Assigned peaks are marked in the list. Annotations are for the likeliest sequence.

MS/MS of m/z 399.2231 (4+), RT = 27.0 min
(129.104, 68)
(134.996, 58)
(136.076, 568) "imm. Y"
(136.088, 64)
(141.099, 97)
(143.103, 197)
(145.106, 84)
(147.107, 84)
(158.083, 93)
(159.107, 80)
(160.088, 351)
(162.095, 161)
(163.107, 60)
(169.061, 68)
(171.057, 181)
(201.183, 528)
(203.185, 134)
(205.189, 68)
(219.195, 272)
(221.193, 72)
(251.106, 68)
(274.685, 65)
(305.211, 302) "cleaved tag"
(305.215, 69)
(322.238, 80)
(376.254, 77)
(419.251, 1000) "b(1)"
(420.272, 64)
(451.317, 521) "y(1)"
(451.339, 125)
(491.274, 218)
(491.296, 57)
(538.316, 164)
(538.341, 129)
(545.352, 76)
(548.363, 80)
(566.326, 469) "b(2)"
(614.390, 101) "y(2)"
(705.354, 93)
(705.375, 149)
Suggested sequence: (itraq8)-NFIEGDYK(itraq8)
P(correct): 0.95
Elemental formula: C59[13C]14H112N16[15N]2O21; Precursor mass error: -1.7 ppm; Bond coverage: 4 of 7; From protein: Endophilin-B1 (Sh3glb1, Q9JK48); Taxon: Mus musculus

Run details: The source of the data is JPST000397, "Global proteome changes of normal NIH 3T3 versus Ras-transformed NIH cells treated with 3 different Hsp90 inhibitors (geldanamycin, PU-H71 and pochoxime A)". The sample is from Mus musculus. Sample details: material: cultured fibroblast cells; time: 24 h treatment; medium: DMEM with 10% fetal bovine serum; mixed in run: normal NIH-3T3 and Ras-transformed NIH-3T3 cells treated with vehicle (DMSO), geldanamycin, PU-H71 or pochoxime A. For digestion, trypsin was used. Instrument: TripleTOF 5600.